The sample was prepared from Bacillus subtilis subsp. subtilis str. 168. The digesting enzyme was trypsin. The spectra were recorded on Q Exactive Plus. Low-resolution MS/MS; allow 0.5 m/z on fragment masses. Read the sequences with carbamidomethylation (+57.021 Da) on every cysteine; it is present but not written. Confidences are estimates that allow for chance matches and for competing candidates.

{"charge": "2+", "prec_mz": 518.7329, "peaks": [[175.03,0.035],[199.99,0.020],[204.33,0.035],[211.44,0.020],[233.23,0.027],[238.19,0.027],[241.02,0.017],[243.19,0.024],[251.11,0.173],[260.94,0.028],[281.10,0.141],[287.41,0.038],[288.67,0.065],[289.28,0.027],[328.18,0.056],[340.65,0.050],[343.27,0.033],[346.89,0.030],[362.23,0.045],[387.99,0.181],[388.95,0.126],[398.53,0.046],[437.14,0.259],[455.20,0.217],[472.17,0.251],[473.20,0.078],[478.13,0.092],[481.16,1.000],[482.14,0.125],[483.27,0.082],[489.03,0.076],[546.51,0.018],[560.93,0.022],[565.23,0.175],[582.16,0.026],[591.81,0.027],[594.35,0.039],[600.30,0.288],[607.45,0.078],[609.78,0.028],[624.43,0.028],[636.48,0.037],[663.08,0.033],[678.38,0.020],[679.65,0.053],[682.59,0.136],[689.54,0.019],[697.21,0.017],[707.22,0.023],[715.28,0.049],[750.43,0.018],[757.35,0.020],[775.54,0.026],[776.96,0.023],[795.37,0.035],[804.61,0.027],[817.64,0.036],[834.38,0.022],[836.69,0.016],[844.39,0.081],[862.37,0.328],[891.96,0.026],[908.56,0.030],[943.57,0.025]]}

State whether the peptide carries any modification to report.
Negative.

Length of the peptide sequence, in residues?
The peptide has 11 residues.

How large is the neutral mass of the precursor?
(m/z − 1.00728) × 2 = 1035.451 Da.

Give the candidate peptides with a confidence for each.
{"EAEAAGADFVG": "99%"}

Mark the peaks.
862.37 b9, 600.30 b7, 437.14 y4, 472.17 b5, 455.20 b5-NH3, 565.23 y6, 844.39 b9-H2O, 473.20 b5 isotope, 715.28 b8, 175.03 y2, 582.16 b7-H2O, 707.22 y8, 834.38 a9

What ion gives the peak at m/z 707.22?
m/z 707.22 is identified as y8, representing the last 8 residues (AAGADFVG), charge 1+.

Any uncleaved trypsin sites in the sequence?
None.

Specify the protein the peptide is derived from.
Large ribosomal subunit protein uL1 (rplA, Q06797), residues 86 to 96.

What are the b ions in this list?
b5, b7, b8 and b9.